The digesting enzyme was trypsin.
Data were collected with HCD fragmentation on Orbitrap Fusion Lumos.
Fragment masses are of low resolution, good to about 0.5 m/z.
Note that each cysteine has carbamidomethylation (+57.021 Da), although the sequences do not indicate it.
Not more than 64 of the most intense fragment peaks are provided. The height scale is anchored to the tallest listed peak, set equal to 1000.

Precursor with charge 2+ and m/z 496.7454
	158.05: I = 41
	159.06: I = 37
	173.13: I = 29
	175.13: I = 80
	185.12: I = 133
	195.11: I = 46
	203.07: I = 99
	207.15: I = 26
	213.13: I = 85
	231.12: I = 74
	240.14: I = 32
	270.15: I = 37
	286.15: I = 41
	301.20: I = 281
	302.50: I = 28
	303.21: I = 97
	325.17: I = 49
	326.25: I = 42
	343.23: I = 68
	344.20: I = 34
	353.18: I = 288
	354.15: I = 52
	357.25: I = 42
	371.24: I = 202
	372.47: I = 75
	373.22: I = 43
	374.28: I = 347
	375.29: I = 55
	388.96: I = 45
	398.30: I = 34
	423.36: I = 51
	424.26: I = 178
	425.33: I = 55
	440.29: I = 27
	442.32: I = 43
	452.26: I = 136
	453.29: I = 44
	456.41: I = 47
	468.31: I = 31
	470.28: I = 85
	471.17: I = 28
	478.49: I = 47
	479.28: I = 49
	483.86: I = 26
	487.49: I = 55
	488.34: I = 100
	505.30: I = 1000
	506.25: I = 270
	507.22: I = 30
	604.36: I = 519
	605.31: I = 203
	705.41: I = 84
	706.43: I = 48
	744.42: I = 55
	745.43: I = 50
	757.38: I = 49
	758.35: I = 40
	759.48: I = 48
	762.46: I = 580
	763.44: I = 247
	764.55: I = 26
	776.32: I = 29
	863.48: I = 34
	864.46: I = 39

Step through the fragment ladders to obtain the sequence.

The neutral mass of the precursor (m/z 496.7454, 2+) is 991.476 Da.

y series read C-terminus first; origin at water plus a proton (19.018):
y1 175.13: +156.11 = R
y2 303.21: +128.08 = K/Q
y3 374.28: +71.07 = A
y4 505.30: +131.02 = M
y5 604.36: +99.06 = V
y6 705.41: +101.05 = T
y7 762.46: +57.05 = G
y8 863.48: +101.02 = T
End of the y ladder to MH+: 129.00 = E

This spectrum was matched to ETGTVMAQR, which has a computed mass of 991.476 Da. The ladders do not distinguish K from Q.

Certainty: 0.99
Ions assigned: 175.13 y1, 303.21 y2, 374.28 y3, 505.30 y4, 604.36 y5, 705.41 y6, 353.18 y6 2+, 762.46 y7, 863.48 y8, 231.12 b2, 286.15 y2-NH3, 357.25 y3-NH3, 744.42 y7-H2O, 213.13 b2-H2O, 270.15 b3-H2O, 371.24 b4-H2O, 470.28 b5-H2O, 203.07 a2, 375.29 y3 isotope, 471.17 b5-H2O isotope, 506.25 y4 isotope, 605.31 y5 isotope, 706.43 y6 isotope, 763.44 y7 isotope